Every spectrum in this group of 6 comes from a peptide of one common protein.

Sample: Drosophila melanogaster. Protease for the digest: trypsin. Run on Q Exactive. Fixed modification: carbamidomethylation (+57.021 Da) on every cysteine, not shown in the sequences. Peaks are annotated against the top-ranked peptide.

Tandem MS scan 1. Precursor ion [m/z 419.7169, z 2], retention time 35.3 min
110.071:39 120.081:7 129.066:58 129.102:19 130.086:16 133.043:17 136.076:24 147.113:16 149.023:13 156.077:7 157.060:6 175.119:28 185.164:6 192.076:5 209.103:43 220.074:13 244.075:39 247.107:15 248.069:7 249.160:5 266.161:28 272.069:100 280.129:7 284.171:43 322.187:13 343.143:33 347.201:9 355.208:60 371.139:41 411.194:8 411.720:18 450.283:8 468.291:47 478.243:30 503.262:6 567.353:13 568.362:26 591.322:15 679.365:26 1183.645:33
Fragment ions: {"110.071": "Imm-H", "129.102": "y1-H2O", "130.086": "y1-NH3", "133.043": "Imm-C(cam)", "147.113": "y1", "209.103": "internal AH", "244.075": "a2", "266.161": "y2-H2O", "272.069": "b2", "284.171": "y2", "322.187": "internal LAH", "343.143": "a3", "355.208": "y3", "371.139": "b3", "450.283": "y4-H2O", "468.291": "y4"}
Call: [Gln->pyro-Glu]-QCVLAHK (99%)

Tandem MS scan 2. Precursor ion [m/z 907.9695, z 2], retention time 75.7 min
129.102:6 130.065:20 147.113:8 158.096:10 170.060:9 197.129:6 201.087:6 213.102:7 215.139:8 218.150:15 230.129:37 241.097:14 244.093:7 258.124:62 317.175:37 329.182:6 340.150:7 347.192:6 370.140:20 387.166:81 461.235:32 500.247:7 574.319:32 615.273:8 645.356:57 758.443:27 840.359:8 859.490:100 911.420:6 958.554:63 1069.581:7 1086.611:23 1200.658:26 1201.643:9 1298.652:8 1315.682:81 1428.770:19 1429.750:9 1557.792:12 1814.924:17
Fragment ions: {"129.102": "y1-H2O", "147.113": "y1", "197.129": "internal TL-H2O", "201.087": "internal AE", "215.139": "internal TL", "218.150": "y2", "230.129": "a2", "244.093": "internal NE", "258.124": "b2", "329.182": "y3-H2O", "347.192": "y3", "387.166": "b3", "461.235": "y4", "500.247": "b4", "574.319": "y5", "615.273": "b5", "645.356": "y6", "758.443": "y7", "840.359": "b7-NH3", "859.490": "y8", "958.554": "y9", "1069.581": "y10-NH3", "1086.611": "y10", "1200.658": "y11", "1298.652": "y12-NH3", "1315.682": "y12", "1428.770": "y13", "1814.924": "precursor"}
Call: WAEIDNQVTLALNEAK (99%)

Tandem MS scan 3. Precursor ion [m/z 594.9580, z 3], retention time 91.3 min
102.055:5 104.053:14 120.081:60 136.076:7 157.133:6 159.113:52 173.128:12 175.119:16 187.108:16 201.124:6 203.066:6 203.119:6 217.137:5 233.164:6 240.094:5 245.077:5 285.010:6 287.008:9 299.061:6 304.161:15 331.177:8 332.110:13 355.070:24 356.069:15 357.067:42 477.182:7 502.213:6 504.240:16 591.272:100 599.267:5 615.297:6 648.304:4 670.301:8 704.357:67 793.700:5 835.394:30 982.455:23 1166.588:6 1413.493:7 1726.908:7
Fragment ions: {"102.055": "Imm-E", "104.053": "Imm-M", "120.081": "Imm-F", "159.113": "a2", "173.128": "internal IS-CO", "175.119": "y1", "187.108": "b2", "201.124": "internal IS", "203.066": "internal SD", "245.077": "internal DE", "304.161": "y2", "332.110": "internal SDE", "504.240": "y4", "591.272": "y5", "599.267": "b6-H2O", "670.301": "b7-H2O", "704.357": "y6", "835.394": "y7", "982.455": "y8", "1166.588": "y10"}
Call: SVSDEVAIFMISAEER (99%)

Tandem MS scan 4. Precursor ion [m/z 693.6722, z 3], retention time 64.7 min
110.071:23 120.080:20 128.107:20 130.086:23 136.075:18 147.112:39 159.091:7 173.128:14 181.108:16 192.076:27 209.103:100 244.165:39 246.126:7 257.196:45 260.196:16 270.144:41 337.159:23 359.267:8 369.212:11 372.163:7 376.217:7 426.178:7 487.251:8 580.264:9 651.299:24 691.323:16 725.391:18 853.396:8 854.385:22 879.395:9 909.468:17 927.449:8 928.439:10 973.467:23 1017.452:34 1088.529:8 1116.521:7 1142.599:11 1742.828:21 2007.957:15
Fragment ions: {"110.071": "Imm-H", "130.086": "y1-NH3", "147.112": "y1", "159.091": "Imm-W", "181.108": "a2", "209.103": "b2", "260.196": "y2", "337.159": "b3", "359.267": "y3", "372.163": "internal QGW", "487.251": "y8(2+)", "580.264": "b5", "651.299": "b6", "725.391": "y6", "879.395": "b8", "927.449": "y16-NH3(2+)", "973.467": "y8", "1088.529": "b10-H2O", "1742.828": "y15", "2007.957": "y17"}
Call: AHQGWALDQVTM[Oxidation]HNDVLK (99%)

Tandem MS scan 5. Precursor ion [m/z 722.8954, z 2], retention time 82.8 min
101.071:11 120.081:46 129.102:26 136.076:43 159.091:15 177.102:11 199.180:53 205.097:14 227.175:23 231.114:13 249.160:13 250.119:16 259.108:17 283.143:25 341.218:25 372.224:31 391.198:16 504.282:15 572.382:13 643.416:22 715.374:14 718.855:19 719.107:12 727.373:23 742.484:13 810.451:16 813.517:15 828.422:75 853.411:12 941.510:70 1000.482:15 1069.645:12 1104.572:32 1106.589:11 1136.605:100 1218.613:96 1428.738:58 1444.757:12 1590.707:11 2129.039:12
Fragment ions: {"120.081": "Imm-F", "136.076": "Imm-Y", "199.180": "a2", "227.175": "b2", "341.218": "b3", "391.198": "internal INY", "504.282": "b4", "727.373": "y5", "828.422": "y6", "941.510": "y7", "1104.572": "y8", "1218.613": "y9"}
Call: IINYLTFEIYR (99%)

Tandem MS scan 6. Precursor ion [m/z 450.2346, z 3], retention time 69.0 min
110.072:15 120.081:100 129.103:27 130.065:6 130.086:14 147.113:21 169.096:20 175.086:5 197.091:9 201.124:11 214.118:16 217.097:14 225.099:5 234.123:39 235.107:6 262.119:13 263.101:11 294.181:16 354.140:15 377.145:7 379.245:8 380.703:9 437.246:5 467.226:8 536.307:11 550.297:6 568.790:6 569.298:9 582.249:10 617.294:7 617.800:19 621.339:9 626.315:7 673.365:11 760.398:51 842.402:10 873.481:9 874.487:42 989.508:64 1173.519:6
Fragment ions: {"110.072": "Imm-H", "120.081": "Imm-F", "129.103": "y1-H2O", "130.086": "y1-NH3", "147.113": "y1", "197.091": "b2-NH3", "201.124": "internal IS", "214.118": "b2", "225.099": "internal SH", "234.123": "internal NF-CO", "235.107": "internal FD-CO", "262.119": "internal NF", "263.101": "internal FD", "294.181": "y2", "354.140": "internal SHE", "377.145": "internal NFD", "380.703": "y6(2+)", "437.246": "y7(2+)", "467.226": "internal ISHE", "536.307": "y4", "673.365": "y5", "760.398": "y6", "873.481": "y7"}
Call: VNFDISHELFK (99%)

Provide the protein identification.
Male fertility factor kl3 (kl-3, A8Y5B7).